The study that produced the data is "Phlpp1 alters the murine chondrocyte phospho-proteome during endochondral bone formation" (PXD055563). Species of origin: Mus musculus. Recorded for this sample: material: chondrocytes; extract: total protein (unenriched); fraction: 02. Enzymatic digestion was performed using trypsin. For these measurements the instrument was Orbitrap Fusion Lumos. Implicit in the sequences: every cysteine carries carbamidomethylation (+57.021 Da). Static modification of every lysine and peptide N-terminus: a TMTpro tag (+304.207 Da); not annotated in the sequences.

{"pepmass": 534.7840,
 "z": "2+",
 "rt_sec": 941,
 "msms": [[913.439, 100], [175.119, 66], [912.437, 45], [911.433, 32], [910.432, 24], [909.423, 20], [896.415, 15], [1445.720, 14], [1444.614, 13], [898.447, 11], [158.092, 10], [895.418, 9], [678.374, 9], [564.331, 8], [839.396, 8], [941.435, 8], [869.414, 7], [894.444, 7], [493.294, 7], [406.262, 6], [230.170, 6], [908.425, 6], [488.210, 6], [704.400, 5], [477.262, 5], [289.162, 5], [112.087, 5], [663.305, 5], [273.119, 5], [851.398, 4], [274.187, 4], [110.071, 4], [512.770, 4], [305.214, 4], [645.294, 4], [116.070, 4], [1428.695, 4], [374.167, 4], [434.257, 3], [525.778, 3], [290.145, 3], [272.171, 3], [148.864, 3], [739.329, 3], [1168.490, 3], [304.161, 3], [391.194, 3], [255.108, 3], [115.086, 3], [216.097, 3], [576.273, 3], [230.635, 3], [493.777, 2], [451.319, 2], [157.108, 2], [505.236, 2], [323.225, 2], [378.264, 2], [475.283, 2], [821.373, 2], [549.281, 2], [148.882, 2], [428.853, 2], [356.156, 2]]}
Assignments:
m/z 175.119: y1
m/z 290.145: y2
m/z 391.194: y3
m/z 505.236: y4
m/z 576.273: y5
m/z 663.305: y6
m/z 406.262: b1
m/z 493.294: b2
m/z 564.331: b3
m/z 678.374: b4
m/z 894.444: b6
m/z 157.108: y1-H2O
m/z 158.092: y1-NH3
m/z 273.119: y2-NH3
m/z 374.167: y3-NH3
m/z 488.210: y4-NH3
m/z 645.294: y6-H2O
m/z 475.283: b2-H2O
m/z 378.264: a1
m/z 525.778: p-H2O(2+)
m/z 112.087: imm(R-NH3)
m/z 305.214: cleaved tag
Shortlist:
* TSANTDR | very high
Modifications: only the fixed ones
Elemental formula: C36[13C]7H74N12[15N]2O17
Mass error: +0.2 ppm
Matched intensity: 29%
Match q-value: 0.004
Source protein: Protein VAC14 homolog (Vac14, Q80WQ2)
Species: Mus musculus
Neutral mass: 1067.553 Da